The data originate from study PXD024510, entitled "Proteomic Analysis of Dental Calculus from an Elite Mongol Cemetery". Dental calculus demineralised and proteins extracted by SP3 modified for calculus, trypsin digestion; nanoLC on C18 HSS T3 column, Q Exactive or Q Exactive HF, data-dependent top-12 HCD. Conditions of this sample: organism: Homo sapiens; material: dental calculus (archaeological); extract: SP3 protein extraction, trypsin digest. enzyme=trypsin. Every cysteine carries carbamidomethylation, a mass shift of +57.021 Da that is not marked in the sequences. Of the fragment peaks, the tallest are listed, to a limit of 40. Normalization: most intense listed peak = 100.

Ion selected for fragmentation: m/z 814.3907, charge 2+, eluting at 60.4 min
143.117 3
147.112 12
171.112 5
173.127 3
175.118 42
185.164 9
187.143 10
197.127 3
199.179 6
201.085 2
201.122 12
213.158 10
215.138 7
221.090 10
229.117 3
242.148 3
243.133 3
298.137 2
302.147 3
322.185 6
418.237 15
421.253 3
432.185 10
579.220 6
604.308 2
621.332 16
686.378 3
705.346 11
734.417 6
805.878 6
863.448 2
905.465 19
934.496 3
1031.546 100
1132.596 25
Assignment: YGAGM(ox)TPAEIAEVFR (0.99)
PTMs: oxidation on M5 | Formula: C72H110N18O23S | Error: -2.7 ppm | Share of listed intensity explained: 70% | Neutral mass: 1626.767 Da
Peak labels: 175.118 y1, 201.085 int(AE), 201.122 int(EV-CO), 215.138 int(EI-CO), 221.090 b2, 229.117 int(EV), 243.133 int(EI), 298.137 int(PAE), 322.185 y2, 421.253 y3, 432.185 b5-CH4SO, 579.220 b6-H2O, 604.308 y5-NH3, 621.332 y5, 734.417 y6, 805.878 prec-NH3++, 863.448 y7, 934.496 y8, 1031.546 y9, 1132.596 y10